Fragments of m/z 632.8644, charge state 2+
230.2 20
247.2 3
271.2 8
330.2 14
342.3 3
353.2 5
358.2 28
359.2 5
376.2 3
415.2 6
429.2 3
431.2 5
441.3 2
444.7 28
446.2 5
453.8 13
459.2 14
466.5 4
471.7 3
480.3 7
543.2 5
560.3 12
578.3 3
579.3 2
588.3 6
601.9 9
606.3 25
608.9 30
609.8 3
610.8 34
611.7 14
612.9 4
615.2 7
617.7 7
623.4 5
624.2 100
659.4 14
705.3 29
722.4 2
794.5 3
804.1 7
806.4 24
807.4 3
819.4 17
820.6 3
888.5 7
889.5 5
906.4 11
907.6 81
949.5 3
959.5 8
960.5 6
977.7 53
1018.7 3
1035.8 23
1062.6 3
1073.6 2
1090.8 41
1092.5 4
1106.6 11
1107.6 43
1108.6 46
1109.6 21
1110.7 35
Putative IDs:
#1 (+229.16)-QTFVNSAIR: 99%
Elemental formula: C53[13C]4H94N15[15N]O16; Calculated monoisotopic mass: 1263.7138 Da; Mass error: +0.3 ppm; Share of listed intensity explained: 52%; Bond coverage: 7 of 8; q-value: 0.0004; Protein match: Chitotriosidase-1 (CHIT1, Q13231); Neutral mass: 1263.714 Da; Residues whose order the peaks leave open: I8-R9
Labelled peaks: 359.2 -> y3; 446.2 -> y4; 560.3 -> y5; 659.4 -> y6; 806.4 -> y7; 907.6 -> y8; 358.2 -> b1; 459.2 -> b2; 606.3 -> b3; 705.3 -> b4; 819.4 -> b5; 906.4 -> b6; 977.7 -> b7; 271.2 -> y2-NH3; 342.3 -> y3-NH3; 429.2 -> y4-NH3; 543.2 -> y5-NH3; 441.3 -> b2-H2O; 588.3 -> b3-H2O; 888.5 -> b6-H2O; 959.5 -> b7-H2O; 1073.6 -> b8-NH3; 330.2 -> a1; 578.3 -> a3; 949.5 -> a7; 1062.6 -> a8; 624.2 -> precursor-H2O++; 807.4 -> y7 isotope; 820.6 -> b5 isotope

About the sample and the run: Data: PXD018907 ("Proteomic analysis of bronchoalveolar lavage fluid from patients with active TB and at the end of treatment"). In terms of species, the sample is from Homo sapiens. The sample: material: bronchoalveolar lavage fluid supernatant; mixed groups: active TB pretreatment and end of treatment in one TMT set; extract: albumin and IgG depleted, C18 StageTip fractionated peptides; fraction: fraction 5. Peptides were generated by digestion with trypsin. Instrument: Orbitrap Fusion Lumos, CID. Low-resolution MS/MS; allow 0.5 m/z on fragment masses.